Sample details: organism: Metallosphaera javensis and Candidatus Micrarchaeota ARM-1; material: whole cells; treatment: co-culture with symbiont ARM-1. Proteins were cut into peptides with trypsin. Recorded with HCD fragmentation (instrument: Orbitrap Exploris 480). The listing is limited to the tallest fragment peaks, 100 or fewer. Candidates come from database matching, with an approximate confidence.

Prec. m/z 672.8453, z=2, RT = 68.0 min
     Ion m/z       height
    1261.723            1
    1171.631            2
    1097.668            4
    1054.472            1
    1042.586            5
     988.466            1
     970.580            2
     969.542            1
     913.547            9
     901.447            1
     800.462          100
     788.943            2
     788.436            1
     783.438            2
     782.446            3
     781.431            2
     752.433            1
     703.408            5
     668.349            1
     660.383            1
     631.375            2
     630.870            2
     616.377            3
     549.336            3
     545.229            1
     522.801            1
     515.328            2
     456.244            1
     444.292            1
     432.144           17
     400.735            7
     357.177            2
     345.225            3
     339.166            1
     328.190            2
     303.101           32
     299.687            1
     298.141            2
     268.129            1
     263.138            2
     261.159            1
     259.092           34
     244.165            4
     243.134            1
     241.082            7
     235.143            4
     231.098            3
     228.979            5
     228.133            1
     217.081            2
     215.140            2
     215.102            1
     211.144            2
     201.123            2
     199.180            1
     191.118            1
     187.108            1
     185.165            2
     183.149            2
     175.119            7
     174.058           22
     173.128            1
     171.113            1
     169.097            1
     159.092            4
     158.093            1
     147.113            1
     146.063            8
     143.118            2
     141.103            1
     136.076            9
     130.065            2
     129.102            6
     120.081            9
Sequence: (ac)-MEELPSTAVGIR [99%]
Molecular formula: C57H97N15O20S
Mass error: +0.4 ppm
Intensity explained: 75%
Backbone bonds with an ion: 10 of 11
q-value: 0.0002
Precursor neutral mass: 1343.676 Da
Fragment ions: 800.462 is y8+, 259.092 is int EE, 303.101 is b2+, 174.058 is b1+, 432.144 is b3+, 913.547 is y9+, 146.063 is a1+, 175.119 is y1+, 241.082 is int EE-H2O, 400.735 is y8++, 703.408 is y7+, 1042.586 is y10+, 616.377 is y6+, 231.098 is int EE-CO, 782.446 is y8-H2O+, 345.225 is y3+, 143.118 is int AV-CO, 783.438 is y8-NH3+, 515.328 is y5+, 211.144 is int LP, 357.177 is int PSTA, 215.140 is int EL-CO, 183.149 is int LP-CO, 1171.631 is y11+, 444.292 is y4+, 545.229 is b4+, 171.113 is int AV, 456.244 is int PSTAV, 158.093 is y1-NH3+, 228.133 is int AVG, 243.134 is int EL, 299.687 is y6-H2O++